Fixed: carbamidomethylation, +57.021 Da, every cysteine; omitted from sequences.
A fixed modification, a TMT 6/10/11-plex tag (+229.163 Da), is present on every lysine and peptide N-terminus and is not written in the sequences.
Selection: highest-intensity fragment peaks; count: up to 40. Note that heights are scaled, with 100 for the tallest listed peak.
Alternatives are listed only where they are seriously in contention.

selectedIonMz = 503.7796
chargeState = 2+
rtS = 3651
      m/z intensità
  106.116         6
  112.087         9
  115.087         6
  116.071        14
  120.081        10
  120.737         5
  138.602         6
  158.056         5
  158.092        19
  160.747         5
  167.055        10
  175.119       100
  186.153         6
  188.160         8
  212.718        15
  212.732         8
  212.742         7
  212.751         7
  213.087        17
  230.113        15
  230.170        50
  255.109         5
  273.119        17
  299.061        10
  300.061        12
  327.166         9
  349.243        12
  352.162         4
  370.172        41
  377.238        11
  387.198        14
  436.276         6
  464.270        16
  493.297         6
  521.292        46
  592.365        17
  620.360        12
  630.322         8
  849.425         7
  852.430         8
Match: FSGVPDR
Match confidence: very likely
Formula: C42[13C]4H72N11[15N]O13
Bond coverage: 5 of 6
Neutral mass: 1005.545 Da
Order not shown by the fragments: P5-D6
Fragment assignments: 112.09 imm(R-NH3) | 120.08 imm(F) | 158.09 y1-NH3 | 175.12 y1 | 213.09 PD internal | 230.17 whole tag | 273.12 y2-NH3 | 349.24 a1 | 370.17 y3-NH3 | 377.24 b1 | 387.20 y3 | 436.28 a2 | 464.27 b2 | 493.30 a3 | 521.29 b3 | 592.37 a4 | 620.36 b4 | 630.32 y6

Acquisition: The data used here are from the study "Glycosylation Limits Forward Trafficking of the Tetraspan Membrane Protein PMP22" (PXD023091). In terms of species, the sample is from Homo sapiens. Sample conditions: strain: HEK293; material: cell lysate; treatment: anti-myc co-immunoprecipitation (PMP22 bait); extract: anti-myc immunoprecipitate; method: TMT 6-plex, MudPIT LC-MS/MS. The proteins had been digested by trypsin. Dissociation method: HCD.